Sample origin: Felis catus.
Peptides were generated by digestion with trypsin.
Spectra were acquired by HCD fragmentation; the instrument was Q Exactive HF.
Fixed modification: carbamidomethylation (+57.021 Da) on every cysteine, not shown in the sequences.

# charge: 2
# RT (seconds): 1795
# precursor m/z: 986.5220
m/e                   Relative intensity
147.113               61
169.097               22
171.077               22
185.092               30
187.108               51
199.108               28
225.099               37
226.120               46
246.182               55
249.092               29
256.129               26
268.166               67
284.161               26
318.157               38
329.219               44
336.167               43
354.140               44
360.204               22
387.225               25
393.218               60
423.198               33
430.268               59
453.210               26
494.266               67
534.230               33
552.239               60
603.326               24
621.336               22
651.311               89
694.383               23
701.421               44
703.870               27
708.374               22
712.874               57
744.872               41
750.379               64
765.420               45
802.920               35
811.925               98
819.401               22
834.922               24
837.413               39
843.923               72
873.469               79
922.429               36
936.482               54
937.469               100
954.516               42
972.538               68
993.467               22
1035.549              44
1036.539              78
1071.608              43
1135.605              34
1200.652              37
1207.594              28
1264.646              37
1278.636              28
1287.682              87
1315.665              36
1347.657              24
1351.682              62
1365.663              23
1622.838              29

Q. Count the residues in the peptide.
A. The peptide is 19 residues long.

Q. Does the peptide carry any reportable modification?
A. Yes. Reportable: oxidation on M17.

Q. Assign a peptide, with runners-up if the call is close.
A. VSVPTHSEVVGDASLTM[Oxidation]VK, probability 99%

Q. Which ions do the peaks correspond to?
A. {"147.11": "y1", "169.10": "b2-18", "187.11": "b2", "199.11": "internal PT", "225.10": "internal HS", "246.18": "y2", "249.09": "internal TM[Oxidation]", "268.17": "b3-18", "284.16": "internal SVP", "318.16": "internal PTH-18", "329.22": "y3-64", "336.17": "internal PTH", "354.14": "internal HSE", "393.22": "y3", "423.20": "internal PTHS", "430.27": "y4-64", "453.21": "internal HSEV", "494.27": "y4", "552.24": "internal PTHSE", "603.33": "b6-18", "621.34": "b6", "651.31": "internal PTHSEV", "694.38": "y6", "701.42": "y7-64", "708.37": "b7", "712.87": "y14-64^2+", "744.87": "y14^2+", "765.42": "y7", "811.93": "y16-64^2+", "819.40": "b8-18", "834.92": "y16-18^2+", "837.41": "b8", "843.92": "y16^2+", "873.47": "y9-64", "936.48": "b9", "937.47": "y9", "954.52": "p-64^2+", "972.54": "y10-64", "1035.55": "b10", "1036.54": "y10", "1071.61": "y11-64", "1135.61": "y11", "1200.65": "y12-64", "1207.59": "b12", "1264.65": "y12", "1278.64": "b13", "1287.68": "y13-64", "1347.66": "b14-18", "1351.68": "y13", "1365.66": "b14", "1622.84": "y16-64"}

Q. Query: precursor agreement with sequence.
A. That is an error of +15.8 ppm, since the calculated m/z is 986.5064.

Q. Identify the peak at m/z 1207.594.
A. m/z 1207.594 = b12; the first 12 residues (VSVPTHSEVVGD), charge 1+.

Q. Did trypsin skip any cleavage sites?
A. No, none.